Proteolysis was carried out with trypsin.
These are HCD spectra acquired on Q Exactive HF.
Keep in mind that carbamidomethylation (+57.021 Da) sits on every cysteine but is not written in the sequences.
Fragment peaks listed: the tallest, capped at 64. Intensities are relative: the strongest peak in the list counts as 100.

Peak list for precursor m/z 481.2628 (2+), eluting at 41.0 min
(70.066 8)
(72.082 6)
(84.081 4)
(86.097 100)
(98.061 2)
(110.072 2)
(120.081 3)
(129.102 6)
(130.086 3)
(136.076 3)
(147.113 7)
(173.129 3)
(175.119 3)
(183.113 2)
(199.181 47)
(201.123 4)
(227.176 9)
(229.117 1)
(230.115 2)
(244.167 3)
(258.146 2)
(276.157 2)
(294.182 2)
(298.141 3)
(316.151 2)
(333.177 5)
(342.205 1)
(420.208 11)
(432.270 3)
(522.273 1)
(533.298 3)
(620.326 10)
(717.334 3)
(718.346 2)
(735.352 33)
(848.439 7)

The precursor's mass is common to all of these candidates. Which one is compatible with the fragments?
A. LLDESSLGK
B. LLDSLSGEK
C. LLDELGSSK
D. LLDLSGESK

B; LLDSLSGEK. Matched b and y ion counts: 6 for A, 10 for B, 6 for C and 7 for D.

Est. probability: 99%
Assigned peaks: 84.08 [immonium K-NH3], 86.10 [immonium L/I], 129.10 [y1-H2O+], 130.09 [y1-NH3+], 147.11 [y1+], 173.13 [internal SL-CO], 183.11 [internal SL-H2O], 199.18 [a2+], 201.12 [internal SL], 227.18 [b2+], 229.12 [internal LD], 258.15 [y2-H2O+], 276.16 [y2+], 316.15 [y3-NH3+], 333.18 [y3+], 342.21 [b3+], 420.21 [y4+], 533.30 [y5+], 620.33 [y6+], 717.33 [y7-H2O+], 735.35 [y7+], 848.44 [y8+]